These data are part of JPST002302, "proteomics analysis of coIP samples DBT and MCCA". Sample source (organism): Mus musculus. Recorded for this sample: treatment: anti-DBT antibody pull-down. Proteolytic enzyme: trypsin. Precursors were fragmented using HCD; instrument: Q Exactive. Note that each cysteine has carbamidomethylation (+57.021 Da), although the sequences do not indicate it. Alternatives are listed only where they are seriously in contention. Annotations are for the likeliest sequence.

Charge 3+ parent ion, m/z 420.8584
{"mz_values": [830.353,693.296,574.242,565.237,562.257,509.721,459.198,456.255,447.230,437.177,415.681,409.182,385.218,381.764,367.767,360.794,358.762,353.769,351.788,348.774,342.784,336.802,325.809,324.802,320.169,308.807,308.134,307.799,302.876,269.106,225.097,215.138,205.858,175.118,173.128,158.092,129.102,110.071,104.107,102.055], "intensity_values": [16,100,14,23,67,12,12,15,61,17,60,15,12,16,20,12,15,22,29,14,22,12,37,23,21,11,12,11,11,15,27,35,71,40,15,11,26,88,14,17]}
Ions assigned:
175.118	y1
447.230	y4
562.257	y5
693.296	y6
830.353	y7
415.681	y7^2
459.198	y8^2
509.721	y9^2
574.242	y10^2
158.092	y1-17
565.237	y10-18^2
215.138	a2
225.097	SH internal
269.106	HM internal
102.055	Imm-E
110.071	Imm-H
Plausible peptides: {"IETSHMDGTNR": 0.99}
Molecular formula: C49H81N17O20S; Calculated monoisotopic mass: 1259.5564 Da; Precursor mass error: -2.4 ppm; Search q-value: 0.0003; From protein: Nidogen-1 (Nid1, P10493); Residues: 1088-1098; Taxon: Mus musculus; Observed mass: 1259.553 Da; Stretches of unproven order: G8-N10